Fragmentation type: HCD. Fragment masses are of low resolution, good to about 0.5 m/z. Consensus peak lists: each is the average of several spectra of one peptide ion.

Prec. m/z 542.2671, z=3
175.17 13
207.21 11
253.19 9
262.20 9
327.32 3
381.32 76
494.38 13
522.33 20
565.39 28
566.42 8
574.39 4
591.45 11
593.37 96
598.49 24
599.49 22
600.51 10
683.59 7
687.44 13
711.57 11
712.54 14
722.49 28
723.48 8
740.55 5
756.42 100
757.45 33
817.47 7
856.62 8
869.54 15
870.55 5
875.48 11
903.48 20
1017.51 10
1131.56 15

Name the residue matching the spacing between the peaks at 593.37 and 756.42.
The spacing comes out at 163.05. That corresponds to tyrosine (Y), residue mass 163.06.

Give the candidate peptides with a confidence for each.
SRDYAYFNNIPHK - 99%

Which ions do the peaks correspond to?
y3 381.32
y4 494.38
y6 722.49
y7 869.54
b4 522.33
b5 593.37
b6 756.42
b7 903.48
b8 1017.51
b9 1131.56
y5-NH3 591.45
a5 565.39
y6 isotope 723.48
b6 isotope 757.45
y7 isotope 870.55

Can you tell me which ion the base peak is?
At m/z 756.42 the ion is b6, which denotes the first 6 residues (SRDYAY), charge 1+.

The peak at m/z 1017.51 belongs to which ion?
The m/z 1017.51 peak is b8, meaning the first 8 residues (SRDYAYFN), charge 1+.

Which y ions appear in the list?
y3, y4, y6 and y7.

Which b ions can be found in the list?
b4, b5, b6, b7, b8 and b9.